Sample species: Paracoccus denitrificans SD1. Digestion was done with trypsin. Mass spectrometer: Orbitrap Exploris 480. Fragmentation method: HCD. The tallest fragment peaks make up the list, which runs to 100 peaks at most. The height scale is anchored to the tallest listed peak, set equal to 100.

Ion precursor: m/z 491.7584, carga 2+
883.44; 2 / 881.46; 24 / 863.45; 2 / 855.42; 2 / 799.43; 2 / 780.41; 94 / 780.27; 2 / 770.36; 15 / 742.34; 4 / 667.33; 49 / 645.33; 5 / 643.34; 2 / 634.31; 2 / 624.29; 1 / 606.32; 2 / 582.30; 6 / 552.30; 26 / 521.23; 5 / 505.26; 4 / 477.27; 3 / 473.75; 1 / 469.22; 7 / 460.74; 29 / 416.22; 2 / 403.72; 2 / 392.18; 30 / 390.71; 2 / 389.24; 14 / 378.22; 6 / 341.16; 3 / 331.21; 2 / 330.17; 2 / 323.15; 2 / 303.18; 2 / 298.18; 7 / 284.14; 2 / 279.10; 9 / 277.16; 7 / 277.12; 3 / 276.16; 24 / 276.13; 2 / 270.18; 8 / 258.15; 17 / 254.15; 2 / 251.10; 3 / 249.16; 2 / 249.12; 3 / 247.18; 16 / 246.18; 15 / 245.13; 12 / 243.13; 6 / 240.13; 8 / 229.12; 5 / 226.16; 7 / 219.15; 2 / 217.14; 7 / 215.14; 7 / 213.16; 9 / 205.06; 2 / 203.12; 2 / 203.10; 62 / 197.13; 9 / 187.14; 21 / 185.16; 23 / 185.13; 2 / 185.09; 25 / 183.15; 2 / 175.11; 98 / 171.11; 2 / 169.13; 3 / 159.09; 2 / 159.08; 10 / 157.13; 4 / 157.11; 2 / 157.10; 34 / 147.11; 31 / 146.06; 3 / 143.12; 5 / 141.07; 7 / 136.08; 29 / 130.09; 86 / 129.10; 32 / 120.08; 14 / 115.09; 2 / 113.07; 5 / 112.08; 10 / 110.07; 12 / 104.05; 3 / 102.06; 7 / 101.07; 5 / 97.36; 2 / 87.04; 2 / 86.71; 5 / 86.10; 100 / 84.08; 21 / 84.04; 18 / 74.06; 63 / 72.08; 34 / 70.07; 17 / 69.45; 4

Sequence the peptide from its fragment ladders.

Precursor record: m/z 491.7584 | charge 2+ | neutral mass 981.502 Da.

Reading from the C-terminal end, the y series starts at water plus a proton (19.018):
y1 147.11: +128.09 = K
y2 276.16: +129.05 = E
y3 389.24: +113.08 = L/I
y4 552.30: +163.06 = Y
y5 667.33: +115.03 = D
y6 780.41: +113.08 = L/I
y7 881.46: +101.05 = T
Subtract the last y ion from the whole peptide (MH+): 101.05 = T

The matching sequence is TTLDYLEK, which has a calculated mass of 981.502 Da. Note that the steps do not separate L from I.

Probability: 0.99
Fragment ions: 147.11 (y1), 276.16 (y2), 389.24 (y3), 552.30 (y4), 667.33 (y5), 780.41 (y6), 390.71 (y6^2), 881.46 (y7), 203.10 (b2), 129.10 (y1-H2O), 130.09 (y1-NH3), 258.15 (y2-H2O), 863.45 (y7-H2O), 185.09 (b2-H2O), 298.18 (b3-H2O), 74.06 (a1), 175.11 (a2), 187.14 (int(TL-CO)), 197.13 (int(TL-H2O)), 215.14 (int(TL)), 229.12 (int(LD)), 243.13 (int(LE)), 249.16 (int(YL-CO)), 251.10 (int(DY-CO)), 277.16 (int(YL)), 279.10 (int(DY)), 330.17 (int(TLD)), 392.18 (int(LDY)), 505.26 (int(LDYL)), 521.23 (int(DYLE)), 84.04 (immonium E-H2O), 84.08 (immonium K-NH3), 86.10 (immonium L/I), 102.06 (immonium E), 136.08 (immonium Y)